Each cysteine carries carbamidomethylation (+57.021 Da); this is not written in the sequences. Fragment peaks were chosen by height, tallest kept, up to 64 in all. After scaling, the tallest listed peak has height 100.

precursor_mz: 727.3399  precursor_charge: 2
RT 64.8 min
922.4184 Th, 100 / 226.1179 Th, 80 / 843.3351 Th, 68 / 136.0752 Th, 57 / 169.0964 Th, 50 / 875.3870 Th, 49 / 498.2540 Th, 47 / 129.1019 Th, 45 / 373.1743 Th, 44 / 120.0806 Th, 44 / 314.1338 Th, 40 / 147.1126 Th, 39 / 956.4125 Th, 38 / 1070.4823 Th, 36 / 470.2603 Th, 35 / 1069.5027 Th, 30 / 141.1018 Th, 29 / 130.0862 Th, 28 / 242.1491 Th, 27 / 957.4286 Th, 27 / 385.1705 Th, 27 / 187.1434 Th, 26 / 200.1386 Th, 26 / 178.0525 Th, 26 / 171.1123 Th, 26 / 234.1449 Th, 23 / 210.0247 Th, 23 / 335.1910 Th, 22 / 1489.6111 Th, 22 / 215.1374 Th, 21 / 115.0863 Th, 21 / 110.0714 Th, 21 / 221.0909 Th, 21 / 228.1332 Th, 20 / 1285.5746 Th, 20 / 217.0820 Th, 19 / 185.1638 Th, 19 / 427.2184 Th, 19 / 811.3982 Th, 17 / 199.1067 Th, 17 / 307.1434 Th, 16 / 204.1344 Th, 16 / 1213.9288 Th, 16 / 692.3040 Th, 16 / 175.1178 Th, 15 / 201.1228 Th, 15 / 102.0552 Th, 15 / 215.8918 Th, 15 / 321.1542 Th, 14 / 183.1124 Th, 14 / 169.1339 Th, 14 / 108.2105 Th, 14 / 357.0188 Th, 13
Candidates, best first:
  APTDLLN[Deamidated]DDYTSK	0.95
Molecular formula: C62H96N14O26 | Calculated mass: 1452.6620 Da | Intensity explained: 42% | Bond coverage: 8 of 12 | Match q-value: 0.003 | Precursor neutral mass: 1452.665 Da | Stretches of unproven order: A1-P2, T3-D4, N7-D9
Ions assigned: y1-H2O 129.1019; y1-NH3 130.0862; imm(Y) 136.0752; a2 141.1018; y1 147.1126; b2 169.0964; y2 234.1449; a3 242.1491; internal PTD 314.1338; y3 335.1910; b4 385.1705; internal PTDL 427.2184; a5 470.2603; b5 498.2540; y7 843.3351; b9 956.4125; y9 1069.5027; y11 1285.5746

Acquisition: Seawater sequentially filtered (10, 3, 0.2 µm); 0.2 µm filter proteins extracted, TCA precipitated, SDS-PAGE separated into 20 gel slices, in-gel trypsin digestion; label-free LC-MS/MS on Q Exactive. The sample: organism: bacterioplankton community (unclassified bacteria); material: seawater, 0.2-3 µm filter fraction (free-living bacteria); setting: coastal North Sea, 1 m depth, spring phytoplankton bloom; time: sampling day 7; time of day: 9 pm (late); fraction: gel slice 19. The digesting enzyme was trypsin. Peptides were fragmented with HCD and the spectra were recorded on Q Exactive.